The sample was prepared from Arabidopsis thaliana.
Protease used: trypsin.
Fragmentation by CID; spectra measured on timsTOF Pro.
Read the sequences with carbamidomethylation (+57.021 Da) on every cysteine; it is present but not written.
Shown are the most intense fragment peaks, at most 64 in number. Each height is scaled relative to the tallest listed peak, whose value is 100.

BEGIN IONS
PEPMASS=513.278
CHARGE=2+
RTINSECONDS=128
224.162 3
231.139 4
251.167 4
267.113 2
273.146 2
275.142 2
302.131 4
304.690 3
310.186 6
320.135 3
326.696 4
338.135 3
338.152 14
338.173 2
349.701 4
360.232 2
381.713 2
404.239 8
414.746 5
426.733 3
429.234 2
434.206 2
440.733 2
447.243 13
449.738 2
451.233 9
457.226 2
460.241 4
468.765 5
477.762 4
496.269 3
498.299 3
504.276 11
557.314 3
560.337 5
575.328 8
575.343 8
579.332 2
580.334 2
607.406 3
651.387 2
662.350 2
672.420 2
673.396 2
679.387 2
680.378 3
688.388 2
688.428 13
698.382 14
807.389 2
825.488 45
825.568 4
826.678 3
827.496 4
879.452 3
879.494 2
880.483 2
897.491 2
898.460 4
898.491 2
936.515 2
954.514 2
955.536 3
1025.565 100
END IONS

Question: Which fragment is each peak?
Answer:
320.135 b_3-H2O
338.152 b_3
447.243 y_3
451.233 b_4
468.765 y_7-H2O(2+)
477.762 y_7(2+)
504.276 precursor-H2O(2+)
575.328 y_4
579.332 b_5
688.428 y_5
698.382 b_6-H2O
825.488 y_6
879.452 b_7
936.515 y_7-H2O
954.514 y_7
1025.565 precursor

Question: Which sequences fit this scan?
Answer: AEHIKHYK [99%]